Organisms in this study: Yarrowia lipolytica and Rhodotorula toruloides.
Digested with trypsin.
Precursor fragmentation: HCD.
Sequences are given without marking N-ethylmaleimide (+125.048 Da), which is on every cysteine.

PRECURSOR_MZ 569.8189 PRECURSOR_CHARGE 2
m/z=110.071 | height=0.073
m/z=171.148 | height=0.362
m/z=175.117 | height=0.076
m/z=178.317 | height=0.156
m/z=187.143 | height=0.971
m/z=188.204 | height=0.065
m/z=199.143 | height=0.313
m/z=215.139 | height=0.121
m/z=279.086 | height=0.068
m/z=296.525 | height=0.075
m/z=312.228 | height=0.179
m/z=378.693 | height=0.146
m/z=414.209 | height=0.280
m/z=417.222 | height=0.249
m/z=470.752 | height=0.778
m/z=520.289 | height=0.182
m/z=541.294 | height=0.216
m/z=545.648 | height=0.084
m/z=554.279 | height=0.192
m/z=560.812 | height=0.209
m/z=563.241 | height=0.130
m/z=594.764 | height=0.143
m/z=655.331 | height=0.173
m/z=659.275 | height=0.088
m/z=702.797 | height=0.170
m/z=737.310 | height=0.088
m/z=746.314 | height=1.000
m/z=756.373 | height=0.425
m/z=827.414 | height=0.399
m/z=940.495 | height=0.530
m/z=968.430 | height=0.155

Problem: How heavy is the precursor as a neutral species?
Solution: (m/z − 1.00728) × 2 = 1137.623 Da.

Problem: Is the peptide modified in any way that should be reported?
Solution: No, none to report.

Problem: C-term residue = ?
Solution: R = arginine.

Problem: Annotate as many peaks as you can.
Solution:
y1 +R: 175.117
y5: 417.222
y6 +H: 554.279
y7 +T: 655.331
y8 +T: 756.373
y8²⁺: 378.693
y9 +A: 827.414
y9²⁺: 414.209
y10 +L: 940.495
y10²⁺: 470.752
y11²⁺ +V: 520.289
b2 +VV: 199.143
b3 +L: 312.228
a2: 171.148
p-H2O²⁺: 560.812
Imm-H: 110.071

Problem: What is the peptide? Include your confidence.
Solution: VVLATTHGAGGR
How sure: 0.99
Other candidates: none in contention

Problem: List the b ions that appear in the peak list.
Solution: b2 and b3.

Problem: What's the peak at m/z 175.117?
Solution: The peak at m/z 175.117 is assigned to y1, which represents the last residue (R), charge 1+.

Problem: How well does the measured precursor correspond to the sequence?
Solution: That is an error of -1.9 ppm, since the calculated m/z is 569.8200.